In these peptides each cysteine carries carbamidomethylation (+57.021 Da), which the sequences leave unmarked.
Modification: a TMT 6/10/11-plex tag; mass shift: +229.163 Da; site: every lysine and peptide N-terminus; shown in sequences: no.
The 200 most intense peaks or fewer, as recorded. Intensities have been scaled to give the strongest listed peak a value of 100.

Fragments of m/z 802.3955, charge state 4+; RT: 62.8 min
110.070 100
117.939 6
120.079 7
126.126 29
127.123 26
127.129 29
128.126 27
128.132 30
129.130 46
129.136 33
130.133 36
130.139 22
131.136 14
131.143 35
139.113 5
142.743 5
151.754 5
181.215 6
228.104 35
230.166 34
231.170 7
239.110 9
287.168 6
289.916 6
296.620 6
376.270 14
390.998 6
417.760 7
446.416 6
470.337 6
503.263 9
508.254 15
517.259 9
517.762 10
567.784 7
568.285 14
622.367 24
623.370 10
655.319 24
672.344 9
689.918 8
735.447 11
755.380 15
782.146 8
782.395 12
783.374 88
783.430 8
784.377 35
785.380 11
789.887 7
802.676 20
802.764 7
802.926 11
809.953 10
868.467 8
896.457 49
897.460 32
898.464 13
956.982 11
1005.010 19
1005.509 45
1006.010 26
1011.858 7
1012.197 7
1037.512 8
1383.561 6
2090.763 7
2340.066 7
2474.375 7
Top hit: DYFQIHTPCDEEGKTQIM[Oxidation]YK
Confidence in the match: fairly confident
PTMs: oxidation on M18 | Chemical formula: C134[13C]12H223N30[15N]3O43S2 | Calculated mass: 3205.6033 Da | Mass error: -15.7 ppm | Cleavages seen: 7 of 19 | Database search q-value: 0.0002 | Organism: Mus musculus | Stretches of unproven order: D1-Y2, P8-Y19
Ion assignments: 110.070 -> immonium H; 120.079 -> immonium F; 126.126 -> reporter ion; 127.123 -> reporter ion; 127.129 -> reporter ion; 128.126 -> reporter ion; 128.132 -> reporter ion; 129.130 -> reporter ion; 129.136 -> reporter ion; 130.133 -> reporter ion; 130.139 -> reporter ion; 131.136 -> reporter ion; 131.143 -> reporter ion; 230.166 -> tag ion; 231.170 -> tag ion iso1; 239.110 -> internal HT; 376.270 -> y1; 508.254 -> b2; 517.259 -> b6²⁺; 517.762 -> b6²⁺ iso1; 567.784 -> b7²⁺; 622.367 -> y3-CH4SO; 623.370 -> y3-CH4SO iso1; 655.319 -> b3; 735.447 -> y4-CH4SO; 755.380 -> a4; 783.374 -> b4; 784.377 -> b4 iso1; 785.380 -> b4 iso2; 868.467 -> a5; 896.457 -> b5; 897.460 -> b5 iso1; 898.464 -> b5 iso2

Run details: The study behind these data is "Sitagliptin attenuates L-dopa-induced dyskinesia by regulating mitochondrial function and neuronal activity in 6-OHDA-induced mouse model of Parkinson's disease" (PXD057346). The analysed material came from Mus musculus. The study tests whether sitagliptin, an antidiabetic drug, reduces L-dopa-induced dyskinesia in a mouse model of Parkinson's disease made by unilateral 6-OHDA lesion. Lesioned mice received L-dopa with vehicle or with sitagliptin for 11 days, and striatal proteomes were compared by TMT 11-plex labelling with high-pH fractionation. Conditions of this sample: run type: fraction series; material: striatum; mixed conditions: vehicle + L-dopa and sitagliptin + L-dopa; fraction: fraction 03. The sample was digested using trypsin. Spectra were acquired by HCD fragmentation; the instrument was Orbitrap Exploris 240.